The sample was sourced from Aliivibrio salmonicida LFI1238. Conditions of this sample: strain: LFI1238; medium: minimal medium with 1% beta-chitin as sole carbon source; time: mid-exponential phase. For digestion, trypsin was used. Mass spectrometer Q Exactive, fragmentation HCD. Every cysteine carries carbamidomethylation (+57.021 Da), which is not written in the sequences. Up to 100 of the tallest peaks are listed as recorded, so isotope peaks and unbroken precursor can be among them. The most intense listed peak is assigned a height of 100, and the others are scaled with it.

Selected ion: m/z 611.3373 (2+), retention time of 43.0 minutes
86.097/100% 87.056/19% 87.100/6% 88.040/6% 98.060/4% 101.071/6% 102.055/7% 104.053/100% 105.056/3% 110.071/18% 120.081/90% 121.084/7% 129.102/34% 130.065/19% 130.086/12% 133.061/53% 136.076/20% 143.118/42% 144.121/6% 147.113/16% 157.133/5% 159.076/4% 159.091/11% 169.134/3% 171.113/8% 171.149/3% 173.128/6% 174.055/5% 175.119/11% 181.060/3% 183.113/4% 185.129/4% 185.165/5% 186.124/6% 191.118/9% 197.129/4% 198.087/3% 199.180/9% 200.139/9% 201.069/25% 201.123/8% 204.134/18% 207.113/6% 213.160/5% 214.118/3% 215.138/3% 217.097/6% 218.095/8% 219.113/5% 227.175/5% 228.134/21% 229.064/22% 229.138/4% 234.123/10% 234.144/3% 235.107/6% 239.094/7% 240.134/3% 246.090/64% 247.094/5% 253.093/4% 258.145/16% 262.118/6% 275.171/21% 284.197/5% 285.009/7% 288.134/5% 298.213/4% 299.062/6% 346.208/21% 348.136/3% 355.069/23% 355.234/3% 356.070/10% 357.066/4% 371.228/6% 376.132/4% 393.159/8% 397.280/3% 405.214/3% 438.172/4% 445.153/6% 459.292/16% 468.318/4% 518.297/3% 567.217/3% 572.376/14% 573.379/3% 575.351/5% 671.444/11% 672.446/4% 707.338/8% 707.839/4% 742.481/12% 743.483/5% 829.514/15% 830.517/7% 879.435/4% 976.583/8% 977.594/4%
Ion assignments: 104.053 immonium M | 86.097 immonium L/I | 120.081 immonium F | 246.090 b2+ | 143.118 int. AV-CO | 129.102 y1-H2O+ | 229.064 b2-NH3+ | 346.208 y4+ | 275.171 y3+ | 87.056 immonium N | 204.134 y2+ | 459.292 y5+ | 147.113 y1+ | 258.145 y3-NH3+ | 829.514 y9+ | 572.376 y6+ | 742.481 y8+ | 130.086 y1-NH3+ | 671.444 y7+ | 234.123 int. NF-CO | 199.180 int. IL-CO | 393.159 b3+ | 171.113 int. AV | 218.095 a2+ | 976.583 y10+ | 830.517 y9+ isotope | 121.084 immonium F isotope | 235.107 int. FS | 87.100 immonium L/I isotope | 186.124 y2-H2O+ | 262.118 int. NF | 144.121 int. AV-CO isotope | 371.228 int. SAVI | 217.097 int. FS-H2O | 207.113 int. FS-CO | 213.160 int. VI | 157.133 int. LA-CO | 743.483 y8+ isotope | 227.175 int. IL | 185.165 int. VI-CO | 247.094 b2+ isotope | 284.197 int. AVI | 977.594 y10+ isotope | 185.129 int. LA | 159.076 int. SA | 298.213 int. ILA | 376.132 b3-NH3+ | 672.446 y7+ isotope | 573.379 y6+ isotope | 397.280 int. AVIL | 105.056 immonium M isotope | 405.214 int. FSAV
Best match: MNFSAVILAAGK (prob. 99%)
PTMs: none
Molecular formula: C55H92N14O15S
Theoretical neutral mass: 1220.6587 Da
Intensity explained: 68%
Backbone bonds with an ion: 10 of 11
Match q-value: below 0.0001
Precursor neutral mass: 1220.660 Da